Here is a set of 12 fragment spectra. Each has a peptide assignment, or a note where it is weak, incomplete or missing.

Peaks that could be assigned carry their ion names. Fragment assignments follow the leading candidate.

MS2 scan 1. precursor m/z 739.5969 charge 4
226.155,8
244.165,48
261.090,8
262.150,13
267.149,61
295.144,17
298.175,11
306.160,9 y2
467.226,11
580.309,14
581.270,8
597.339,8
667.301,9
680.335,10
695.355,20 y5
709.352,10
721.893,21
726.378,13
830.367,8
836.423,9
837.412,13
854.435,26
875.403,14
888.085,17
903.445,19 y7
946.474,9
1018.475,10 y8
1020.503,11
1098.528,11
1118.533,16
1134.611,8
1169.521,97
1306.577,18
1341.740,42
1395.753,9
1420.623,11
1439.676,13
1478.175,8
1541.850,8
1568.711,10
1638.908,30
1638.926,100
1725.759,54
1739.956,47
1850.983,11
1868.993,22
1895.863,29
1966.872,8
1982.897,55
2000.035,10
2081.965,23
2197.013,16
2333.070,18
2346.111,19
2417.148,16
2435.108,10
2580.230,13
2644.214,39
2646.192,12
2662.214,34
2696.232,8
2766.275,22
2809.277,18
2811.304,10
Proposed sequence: STADYASGKDLYDKYSAVDAHFLEMR as its M+2 isotope - about even, 60%

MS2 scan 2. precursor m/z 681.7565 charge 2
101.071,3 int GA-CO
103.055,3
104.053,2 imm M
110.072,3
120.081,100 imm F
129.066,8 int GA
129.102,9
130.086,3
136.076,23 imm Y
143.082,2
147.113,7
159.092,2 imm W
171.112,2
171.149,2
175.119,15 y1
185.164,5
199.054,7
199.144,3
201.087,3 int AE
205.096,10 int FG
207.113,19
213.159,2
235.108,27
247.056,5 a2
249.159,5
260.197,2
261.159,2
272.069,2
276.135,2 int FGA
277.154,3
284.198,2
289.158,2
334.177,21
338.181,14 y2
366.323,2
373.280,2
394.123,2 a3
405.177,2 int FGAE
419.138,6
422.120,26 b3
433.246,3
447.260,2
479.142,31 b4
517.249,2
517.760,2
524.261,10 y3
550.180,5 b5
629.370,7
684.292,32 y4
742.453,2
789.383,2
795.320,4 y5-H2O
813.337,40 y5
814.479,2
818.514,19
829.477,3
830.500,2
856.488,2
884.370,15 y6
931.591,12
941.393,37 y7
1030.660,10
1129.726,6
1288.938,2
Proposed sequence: C(pyrocam)MFGAEC(cam)WYR - more likely than not, 75%

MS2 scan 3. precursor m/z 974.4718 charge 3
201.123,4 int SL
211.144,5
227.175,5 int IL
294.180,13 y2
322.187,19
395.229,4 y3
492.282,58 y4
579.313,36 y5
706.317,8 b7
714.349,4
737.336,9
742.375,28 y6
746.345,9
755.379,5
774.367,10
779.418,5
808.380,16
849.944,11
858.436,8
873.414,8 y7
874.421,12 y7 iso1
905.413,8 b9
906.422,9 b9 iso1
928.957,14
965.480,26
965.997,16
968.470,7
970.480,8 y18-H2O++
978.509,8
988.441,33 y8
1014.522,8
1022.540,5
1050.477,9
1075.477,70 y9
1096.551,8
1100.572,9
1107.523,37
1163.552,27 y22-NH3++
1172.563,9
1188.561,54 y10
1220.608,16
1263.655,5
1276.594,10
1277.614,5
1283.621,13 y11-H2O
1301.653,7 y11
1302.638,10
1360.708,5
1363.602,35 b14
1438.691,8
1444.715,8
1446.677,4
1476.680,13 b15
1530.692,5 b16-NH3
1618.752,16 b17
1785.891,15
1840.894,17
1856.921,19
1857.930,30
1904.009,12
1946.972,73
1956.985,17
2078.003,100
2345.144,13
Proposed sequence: TSSTSLEAQGGSQEIAAILSDMYSPTFK as its M+2 isotope - almost certain, 99%
Modified residues: none; Molecular formula: C125H199N31O47S; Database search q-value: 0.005; Residues the ladder does not order: T1-E7, A8-Q9, G10-E14, F27-K28

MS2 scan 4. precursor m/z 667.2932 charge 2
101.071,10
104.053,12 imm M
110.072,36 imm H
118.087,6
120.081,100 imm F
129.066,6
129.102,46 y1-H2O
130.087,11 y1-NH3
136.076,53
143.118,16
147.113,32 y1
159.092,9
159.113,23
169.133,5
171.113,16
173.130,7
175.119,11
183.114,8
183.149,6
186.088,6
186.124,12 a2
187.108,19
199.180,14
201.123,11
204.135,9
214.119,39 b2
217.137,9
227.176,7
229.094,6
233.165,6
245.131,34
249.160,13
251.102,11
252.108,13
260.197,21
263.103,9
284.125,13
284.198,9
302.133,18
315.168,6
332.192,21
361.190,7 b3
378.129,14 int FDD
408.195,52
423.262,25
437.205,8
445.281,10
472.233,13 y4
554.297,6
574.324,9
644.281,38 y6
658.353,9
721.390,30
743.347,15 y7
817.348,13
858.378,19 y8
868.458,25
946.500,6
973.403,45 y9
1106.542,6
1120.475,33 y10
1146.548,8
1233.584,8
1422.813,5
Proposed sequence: (carb)-GLFDDVGDMGHK - more likely than not, 80%

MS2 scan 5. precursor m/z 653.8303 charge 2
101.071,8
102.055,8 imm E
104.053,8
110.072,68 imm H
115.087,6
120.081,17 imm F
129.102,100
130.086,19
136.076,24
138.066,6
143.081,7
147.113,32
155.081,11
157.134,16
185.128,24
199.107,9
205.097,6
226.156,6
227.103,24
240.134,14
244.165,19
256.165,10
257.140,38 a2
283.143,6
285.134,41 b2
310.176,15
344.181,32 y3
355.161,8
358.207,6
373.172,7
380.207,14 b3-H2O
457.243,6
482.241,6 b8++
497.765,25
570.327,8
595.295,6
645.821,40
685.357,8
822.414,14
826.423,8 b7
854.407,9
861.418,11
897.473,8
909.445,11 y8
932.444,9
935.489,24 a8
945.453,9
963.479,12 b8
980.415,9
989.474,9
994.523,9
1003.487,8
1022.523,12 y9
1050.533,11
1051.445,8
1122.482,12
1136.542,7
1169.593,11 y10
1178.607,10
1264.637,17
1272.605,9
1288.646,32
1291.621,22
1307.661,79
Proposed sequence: HFINVTNHPEV - almost certain, 99%
Modified residues: none; Molecular formula: C59H87N17O17; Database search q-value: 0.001; Residues the ladder does not order: N4-N7, P9-V11

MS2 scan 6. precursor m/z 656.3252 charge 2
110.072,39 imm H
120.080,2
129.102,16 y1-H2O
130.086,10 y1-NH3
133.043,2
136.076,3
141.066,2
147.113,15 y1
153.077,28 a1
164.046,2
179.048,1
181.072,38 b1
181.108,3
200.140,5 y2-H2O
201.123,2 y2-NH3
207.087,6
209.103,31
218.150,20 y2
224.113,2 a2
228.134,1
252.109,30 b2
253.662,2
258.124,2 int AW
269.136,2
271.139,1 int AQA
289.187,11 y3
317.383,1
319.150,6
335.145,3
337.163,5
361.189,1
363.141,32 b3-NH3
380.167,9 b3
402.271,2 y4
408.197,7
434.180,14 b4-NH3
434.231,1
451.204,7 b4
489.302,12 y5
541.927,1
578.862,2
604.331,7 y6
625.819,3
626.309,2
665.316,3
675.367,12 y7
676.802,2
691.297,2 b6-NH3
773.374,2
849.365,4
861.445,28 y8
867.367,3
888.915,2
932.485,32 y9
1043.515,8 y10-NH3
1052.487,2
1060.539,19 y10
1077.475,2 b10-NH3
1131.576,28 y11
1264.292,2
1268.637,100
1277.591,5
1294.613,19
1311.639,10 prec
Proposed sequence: (carb)-HAQAWADSLAAK - highly likely, 90%
Modified residues: carbamylation on the N-terminus; Molecular formula: C57H86N18O18; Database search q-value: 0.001; Residues the ladder does not order: none

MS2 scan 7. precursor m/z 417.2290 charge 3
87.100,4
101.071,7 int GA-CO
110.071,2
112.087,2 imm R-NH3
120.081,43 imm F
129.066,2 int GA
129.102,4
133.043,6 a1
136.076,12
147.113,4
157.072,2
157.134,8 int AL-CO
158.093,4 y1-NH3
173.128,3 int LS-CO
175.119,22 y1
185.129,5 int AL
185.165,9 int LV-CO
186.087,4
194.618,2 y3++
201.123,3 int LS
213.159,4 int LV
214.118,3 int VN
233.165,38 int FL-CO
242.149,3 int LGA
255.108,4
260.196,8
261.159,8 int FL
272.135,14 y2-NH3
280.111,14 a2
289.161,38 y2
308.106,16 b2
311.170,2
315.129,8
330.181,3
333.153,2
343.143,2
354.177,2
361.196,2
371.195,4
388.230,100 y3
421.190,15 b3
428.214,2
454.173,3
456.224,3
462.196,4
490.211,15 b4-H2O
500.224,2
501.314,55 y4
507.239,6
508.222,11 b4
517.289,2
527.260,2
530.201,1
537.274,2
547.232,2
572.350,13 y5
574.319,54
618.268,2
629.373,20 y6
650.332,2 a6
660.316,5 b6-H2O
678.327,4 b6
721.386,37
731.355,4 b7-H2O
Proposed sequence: C(cam)FLSLGALVNR - almost certain, 99%
Modified residues: carbamidomethylation on C1; Molecular formula: C55H92N16O15S; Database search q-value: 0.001; Residues the ladder does not order: C1-F2

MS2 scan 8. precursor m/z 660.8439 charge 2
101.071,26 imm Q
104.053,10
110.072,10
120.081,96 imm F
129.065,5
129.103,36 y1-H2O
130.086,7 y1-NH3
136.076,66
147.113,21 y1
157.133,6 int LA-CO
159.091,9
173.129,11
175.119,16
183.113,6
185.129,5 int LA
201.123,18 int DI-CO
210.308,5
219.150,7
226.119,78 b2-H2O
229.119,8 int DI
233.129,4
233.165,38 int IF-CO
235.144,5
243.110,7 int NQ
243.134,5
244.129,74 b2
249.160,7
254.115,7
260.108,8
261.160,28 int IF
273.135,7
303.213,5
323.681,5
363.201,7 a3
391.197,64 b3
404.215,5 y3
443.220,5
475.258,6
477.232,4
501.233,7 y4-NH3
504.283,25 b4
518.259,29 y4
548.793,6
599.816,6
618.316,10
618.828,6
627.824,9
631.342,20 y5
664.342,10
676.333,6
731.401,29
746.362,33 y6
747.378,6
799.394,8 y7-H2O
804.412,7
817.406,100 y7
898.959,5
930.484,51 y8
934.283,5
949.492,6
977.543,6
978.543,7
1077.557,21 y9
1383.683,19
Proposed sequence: (carb)-SIFLADINQEK - highly likely, 90%
Modified residues: carbamylation on the N-terminus; Molecular formula: C58H93N15O20; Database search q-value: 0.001; Residues the ladder does not order: S1-I2, Q9-E10

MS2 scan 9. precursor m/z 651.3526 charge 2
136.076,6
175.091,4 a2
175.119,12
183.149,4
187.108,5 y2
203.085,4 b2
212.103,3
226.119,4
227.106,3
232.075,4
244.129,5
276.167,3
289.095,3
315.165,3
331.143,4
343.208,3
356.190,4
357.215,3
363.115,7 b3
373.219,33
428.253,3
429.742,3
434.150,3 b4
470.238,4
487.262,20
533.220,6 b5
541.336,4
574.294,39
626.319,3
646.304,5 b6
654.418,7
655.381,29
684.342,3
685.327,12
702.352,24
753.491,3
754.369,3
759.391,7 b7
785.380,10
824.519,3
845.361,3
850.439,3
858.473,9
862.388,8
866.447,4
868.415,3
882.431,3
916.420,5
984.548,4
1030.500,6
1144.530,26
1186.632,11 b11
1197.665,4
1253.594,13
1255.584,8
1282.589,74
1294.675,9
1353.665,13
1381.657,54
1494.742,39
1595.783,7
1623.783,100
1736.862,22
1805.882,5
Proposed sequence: MAC(cam)AVLLLDKAP - highly likely, 85%
Modified residues: carbamidomethylation on C3; Molecular formula: C57H100N14O16S2; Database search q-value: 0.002; Residues the ladder does not order: M1-A2, L8-K10

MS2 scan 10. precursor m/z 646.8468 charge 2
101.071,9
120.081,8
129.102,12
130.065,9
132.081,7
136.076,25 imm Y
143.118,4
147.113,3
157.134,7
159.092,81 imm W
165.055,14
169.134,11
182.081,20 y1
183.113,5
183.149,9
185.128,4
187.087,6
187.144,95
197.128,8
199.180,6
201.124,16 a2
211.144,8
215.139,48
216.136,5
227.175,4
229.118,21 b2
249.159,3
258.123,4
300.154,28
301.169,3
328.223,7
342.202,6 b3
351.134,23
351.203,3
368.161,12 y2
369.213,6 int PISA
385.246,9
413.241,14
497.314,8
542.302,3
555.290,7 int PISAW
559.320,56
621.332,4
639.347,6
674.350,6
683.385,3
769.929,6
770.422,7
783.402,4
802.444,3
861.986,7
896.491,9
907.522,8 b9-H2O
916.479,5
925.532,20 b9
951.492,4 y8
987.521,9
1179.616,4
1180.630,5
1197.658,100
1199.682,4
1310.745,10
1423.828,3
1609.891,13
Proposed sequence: LDLSKPISAWY - more likely than not, 80%

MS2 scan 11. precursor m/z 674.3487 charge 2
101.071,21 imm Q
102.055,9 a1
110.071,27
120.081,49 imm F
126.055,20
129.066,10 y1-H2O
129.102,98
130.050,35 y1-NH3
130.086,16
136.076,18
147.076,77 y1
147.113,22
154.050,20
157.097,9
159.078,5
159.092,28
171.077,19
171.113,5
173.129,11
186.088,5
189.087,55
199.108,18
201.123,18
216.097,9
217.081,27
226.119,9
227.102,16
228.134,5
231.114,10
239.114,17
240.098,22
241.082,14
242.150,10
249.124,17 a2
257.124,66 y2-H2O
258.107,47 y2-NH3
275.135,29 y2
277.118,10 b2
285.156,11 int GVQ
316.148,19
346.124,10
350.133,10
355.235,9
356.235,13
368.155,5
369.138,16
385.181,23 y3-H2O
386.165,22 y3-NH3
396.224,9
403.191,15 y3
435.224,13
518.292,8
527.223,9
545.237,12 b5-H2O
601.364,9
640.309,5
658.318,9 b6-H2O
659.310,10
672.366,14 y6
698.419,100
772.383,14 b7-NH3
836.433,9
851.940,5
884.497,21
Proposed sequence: EFANTLLGVQQQ - highly likely, 85%
Modified residues: none; Molecular formula: C59H94N16O20; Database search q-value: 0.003; Residues the ladder does not order: E1-F2, A3-L6, L7-V9

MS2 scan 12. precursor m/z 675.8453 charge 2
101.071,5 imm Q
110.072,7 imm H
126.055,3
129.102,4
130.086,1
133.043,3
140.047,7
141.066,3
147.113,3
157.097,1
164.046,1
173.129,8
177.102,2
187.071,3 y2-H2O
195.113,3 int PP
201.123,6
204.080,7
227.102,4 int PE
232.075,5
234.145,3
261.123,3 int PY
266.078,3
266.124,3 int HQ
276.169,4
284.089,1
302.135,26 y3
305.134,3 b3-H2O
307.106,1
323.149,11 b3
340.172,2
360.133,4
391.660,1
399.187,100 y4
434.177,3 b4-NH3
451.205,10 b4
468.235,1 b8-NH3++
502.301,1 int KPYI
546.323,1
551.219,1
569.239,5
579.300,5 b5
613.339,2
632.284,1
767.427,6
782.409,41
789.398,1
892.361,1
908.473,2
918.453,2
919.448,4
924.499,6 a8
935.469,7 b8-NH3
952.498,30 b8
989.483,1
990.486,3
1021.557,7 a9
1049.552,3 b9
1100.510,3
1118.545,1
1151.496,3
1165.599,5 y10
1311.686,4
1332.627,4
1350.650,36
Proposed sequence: ANHQKPYIPPEG - almost certain, 99%
Modified residues: none; Molecular formula: C61H91N17O18; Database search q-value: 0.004; Residues the ladder does not order: A1-N2, P6-I8, P10-G12

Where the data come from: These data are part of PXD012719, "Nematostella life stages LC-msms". The sample comes from Nematostella vectensis. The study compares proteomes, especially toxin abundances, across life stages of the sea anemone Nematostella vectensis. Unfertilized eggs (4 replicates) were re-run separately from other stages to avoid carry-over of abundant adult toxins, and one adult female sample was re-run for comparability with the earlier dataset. Protein cleavage by trypsin. Instrument of acquisition: Q Exactive. These are deconvoluted peaks, so an ion of higher charge, the precursor included, can appear at its 1+ m/z.